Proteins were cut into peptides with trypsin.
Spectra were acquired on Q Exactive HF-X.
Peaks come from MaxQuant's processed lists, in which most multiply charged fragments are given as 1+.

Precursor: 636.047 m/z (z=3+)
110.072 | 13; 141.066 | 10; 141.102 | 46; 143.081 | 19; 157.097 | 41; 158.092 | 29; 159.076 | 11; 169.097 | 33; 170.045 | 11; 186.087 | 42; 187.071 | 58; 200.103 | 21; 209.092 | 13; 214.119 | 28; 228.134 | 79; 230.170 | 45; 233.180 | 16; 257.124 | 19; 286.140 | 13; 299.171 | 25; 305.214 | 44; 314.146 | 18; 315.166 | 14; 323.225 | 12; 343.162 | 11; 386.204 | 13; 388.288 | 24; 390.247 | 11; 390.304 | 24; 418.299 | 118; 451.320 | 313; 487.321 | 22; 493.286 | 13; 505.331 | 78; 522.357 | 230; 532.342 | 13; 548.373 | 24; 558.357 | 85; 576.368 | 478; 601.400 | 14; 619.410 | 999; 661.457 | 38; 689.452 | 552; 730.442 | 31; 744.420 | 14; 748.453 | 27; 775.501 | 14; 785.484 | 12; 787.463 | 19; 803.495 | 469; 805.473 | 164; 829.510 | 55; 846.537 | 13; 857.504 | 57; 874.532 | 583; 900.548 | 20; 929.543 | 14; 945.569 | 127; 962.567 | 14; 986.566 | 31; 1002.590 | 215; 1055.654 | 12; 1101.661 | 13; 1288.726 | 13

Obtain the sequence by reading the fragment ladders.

Since the precursor at m/z 636.047 has charge 3+, its neutral mass is 1905.119 Da.

y series | from C-terminus | start H2O + H+ (19.018):
y1 451.320: +432.302 = K(+304.21)
y2 522.357: +71.037 = A
y3 619.410: +97.053 = P
y4 748.453: +129.043 = E
y5 805.473: +57.020 = G
Spacing between the final y ion and MH+: 1100.65 = unidentified residues

b ions, from the N-terminus, starting at a proton (1.007):
b1 418.299: +417.292 = L/I with the terminal +304.21
b2 505.331: +87.032 = S
b3 576.368: +71.037 = A
b4 689.452: +113.084 = L/I
b5 803.495: +114.043 = N
b6 874.532: +71.037 = A
b7 945.569: +71.037 = A
b8 1002.590: +57.021 = G
b9 1101.661: +99.071 = V

The peptide comes out as (tmtpro)-ISAINAAGVGEPAK(tmtpro), calculated mass 1905.118 Da. Telling L from I takes more than these masses.

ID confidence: secure
Annotated peaks:
- 141.07: int SA-H2O
- 141.10: int PA-CO
- 143.08: int AA
- 157.10: int GV
- 158.09: int NA-CO
- 159.08: int SA
- 169.10: int PA
- 186.09: int NA
- 187.07: int GE
- 200.10: int AAG
- 214.12: int GVG
- 228.13: int IN
- 257.12: int NAA
- 286.14: int VGE
- 299.17: int AIN
- 305.21: tag ion
- 314.15: int NAAG
- 343.16: int GVGE
- 386.20: int SAIN
- 390.30: a1
- 418.30: b1
- 451.32: y1
- 487.32: b2-H2O
- 505.33: b2
- 522.36: y2
- 548.37: a3
- 558.36: b3-H2O
- 576.37: b3
- 601.40: y3-H2O
- 619.41: y3
- 661.46: a4
- 689.45: b4
- 730.44: y4-H2O
- 748.45: y4
- 775.50: a5
- 785.48: b5-H2O
- 787.46: y5-H2O
- 803.50: b5
- 805.47: y5
- 846.54: a6
- 857.50: b6-NH3
- 874.53: b6
- 945.57: b7
- 1002.59: b8
- 1101.66: b9